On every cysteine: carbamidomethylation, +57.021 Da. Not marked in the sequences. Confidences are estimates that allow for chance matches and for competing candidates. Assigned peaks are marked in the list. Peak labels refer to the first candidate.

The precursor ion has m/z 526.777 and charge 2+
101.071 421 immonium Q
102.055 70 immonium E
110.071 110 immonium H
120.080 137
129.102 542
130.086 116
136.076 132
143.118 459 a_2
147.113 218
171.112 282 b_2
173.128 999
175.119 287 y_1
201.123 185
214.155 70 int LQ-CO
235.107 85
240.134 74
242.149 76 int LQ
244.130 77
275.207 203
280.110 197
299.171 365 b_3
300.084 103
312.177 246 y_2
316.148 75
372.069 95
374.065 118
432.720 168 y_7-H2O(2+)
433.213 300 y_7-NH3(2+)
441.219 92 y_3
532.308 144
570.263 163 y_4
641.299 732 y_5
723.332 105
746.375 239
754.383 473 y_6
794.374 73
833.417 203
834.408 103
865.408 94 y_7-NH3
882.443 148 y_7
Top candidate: GLQIAEEHR - 99%
Calculated mass: 1051.5411 Da | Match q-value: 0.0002

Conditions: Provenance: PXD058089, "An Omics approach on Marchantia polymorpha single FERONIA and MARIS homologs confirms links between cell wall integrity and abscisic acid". The sample was obtained from Marchantia polymorpha. Conditions of this sample: run type: fraction series; material: thallus with rhizoids; pooled conditions: Tak-1, Tak-2, Mpfer-1, Mpmri-1; extract: strong cation exchange fractionation; fraction: SCX fraction 7. The proteins underwent trypsin digestion. Data were collected with HCD fragmentation on Q Exactive Plus.